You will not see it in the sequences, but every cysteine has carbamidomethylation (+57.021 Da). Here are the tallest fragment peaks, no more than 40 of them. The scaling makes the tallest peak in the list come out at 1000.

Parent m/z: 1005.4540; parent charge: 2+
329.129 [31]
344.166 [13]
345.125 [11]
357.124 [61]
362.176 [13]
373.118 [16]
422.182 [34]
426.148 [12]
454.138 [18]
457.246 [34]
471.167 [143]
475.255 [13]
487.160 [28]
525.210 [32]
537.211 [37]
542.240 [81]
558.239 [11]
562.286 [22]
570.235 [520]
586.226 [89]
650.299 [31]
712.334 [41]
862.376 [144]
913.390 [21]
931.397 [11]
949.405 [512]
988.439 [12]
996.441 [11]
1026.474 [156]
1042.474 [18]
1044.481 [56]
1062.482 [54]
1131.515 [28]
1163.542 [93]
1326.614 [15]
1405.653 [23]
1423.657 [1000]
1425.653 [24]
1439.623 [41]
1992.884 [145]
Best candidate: CNVNVPYTISPDIDCSR (confidence 99%)
Elemental formula: C83H132N24O30S2
Precursor error: -2.4 ppm
Bonds covered: 9 of 16
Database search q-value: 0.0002
Residues whose order the peaks leave open: C1-V5, P11-D12, C15-R17
Fragment ions:
357.124  b3-NH3
362.176  internal-PYT
422.182  y3
471.167  b4-NH3
475.255  internal-PYTI
537.211  y4
562.286  internal-PYTIS
570.235  b5-NH3
650.299  y5
712.334  y12(2+)
862.376  y7
931.397  b8-NH3
949.405  y8
996.441  p-H2O(2+)
1044.481  b9-NH3
1062.482  y9
1131.515  b10-NH3
1163.542  y10
1326.614  y11
1405.653  y12-H2O
1423.657  y12

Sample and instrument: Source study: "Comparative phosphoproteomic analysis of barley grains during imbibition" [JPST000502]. Protease for the digest: trypsin. MS instrument: TripleTOF 5600.